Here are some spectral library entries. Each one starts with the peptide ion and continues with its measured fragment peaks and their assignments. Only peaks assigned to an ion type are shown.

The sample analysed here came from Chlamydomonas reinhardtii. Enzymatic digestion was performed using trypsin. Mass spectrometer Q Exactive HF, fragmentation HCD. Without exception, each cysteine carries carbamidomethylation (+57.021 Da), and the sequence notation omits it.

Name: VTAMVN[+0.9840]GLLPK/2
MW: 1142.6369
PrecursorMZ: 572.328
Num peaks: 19
104.0533 15 immonium M
129.1024 38 y1-18
130.0867 14 y1-17
147.1128 25 y1
173.1286 100 a2
183.1129 73 b2-18
201.1237 46 b2
226.1549 21 y2-18
244.1656 88 y2
254.1487 65 b3-18
272.1599 24 b3
286.1415 21 int N[+0.9840]GL
304.1314 13 int TAM
371.2301 13 y7^2
399.2230 18 int N[+0.9840]GLL
527.3515 21 y5
642.3778 45 y6
741.4461 35 y7
943.5229 25 y9
Reliability: 99%

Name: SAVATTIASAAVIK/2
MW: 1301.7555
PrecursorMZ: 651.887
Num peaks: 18
129.1024 58 y1-18
130.0864 24 y1-17
131.0818 24 a2
147.1129 32 y1
159.0765 76 b2
230.1129 15 int ASA
258.1444 100 b3
260.1977 27 y2
301.1513 12 int ASAA
329.1837 23 b4
359.2635 15 y3
430.3025 21 y4
588.3713 28 y6
659.4054 43 y7
772.4879 30 y8
873.5375 31 y9
974.5784 21 y10
1045.6115 29 y11
Reliability: 99%

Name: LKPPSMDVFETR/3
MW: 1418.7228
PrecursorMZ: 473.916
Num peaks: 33
104.0534 26 immonium M
120.0810 100 immonium F
129.1121 8 immonium R
157.0965 6 int PS-28
158.0924 13 y1-17
167.0811 5 int PS-18
175.1191 31 y1
185.0921 15 int PS
195.1131 6 int PP
219.1486 10 int VF-28
242.1868 20 b2
247.1449 6 int VF
259.1392 15 y2-17
264.1328 8 int PPS-18
276.1667 91 y2
282.1441 18 int PPS
385.1933 7 b7^2
387.1970 12 y3-18
405.2099 45 y3
413.1851 7 int PPSM
431.1578 12 int PSMD
523.3266 7 b5
528.2119 99 int PPSMD
535.2518 6 y4-17
541.2549 8 y9^2
552.2772 94 y4
589.7802 19 y10^2
651.3456 33 y5
766.3712 36 y6
769.3848 15 b7
897.4181 8 y7
984.4365 11 y8
1081.4844 14 y9
Reliability: 99%

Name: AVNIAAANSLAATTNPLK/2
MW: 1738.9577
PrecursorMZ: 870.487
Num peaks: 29
129.1023 16 y1-18
143.1179 18 a2
147.1129 10 y1
171.1130 36 b2
200.1394 32 int NI-28
212.1024 9 int NP
214.1187 14 int VN
228.1346 20 int NI
257.1243 16 int AAN
285.1558 100 b3
299.1713 21 int NIA
357.2490 25 y3
370.2064 11 int NIAA
370.2486 17 a4
398.2398 19 b4
452.2495 7 b5-17
469.2780 9 b5
471.2935 12 y4
540.3152 6 b6
572.3447 11 y5
673.3926 12 y6
744.4261 21 y7
815.4653 17 y8
928.5496 9 y9
1015.5797 11 y10
1129.6219 21 y11
1200.6594 22 y12
1271.7018 27 y13
1342.7313 33 y14
Reliability: 99%

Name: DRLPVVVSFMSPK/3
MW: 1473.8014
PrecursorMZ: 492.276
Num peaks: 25
104.0535 8 immonium M
120.0810 76 immonium F
129.1023 30 y1-18
130.0862 13 y1-17
147.1130 26 y1
187.1091 7 int VS
207.1130 17 int SF-28
226.1546 13 y2-18
235.1076 12 int SF
241.6420 13 b4^2
244.1654 76 y2
272.1353 14 b2
331.1985 35 y3
366.1488 10 int SFM
385.2195 43 b3
444.2325 7 y4-18
462.2350 10 y4
553.3469 41 a5
581.3412 100 b5
609.3074 18 y5
652.4149 41 a6
678.3253 9 y6-18
680.4091 82 b6
696.3393 65 y6
795.4071 14 y7
Reliability: 99%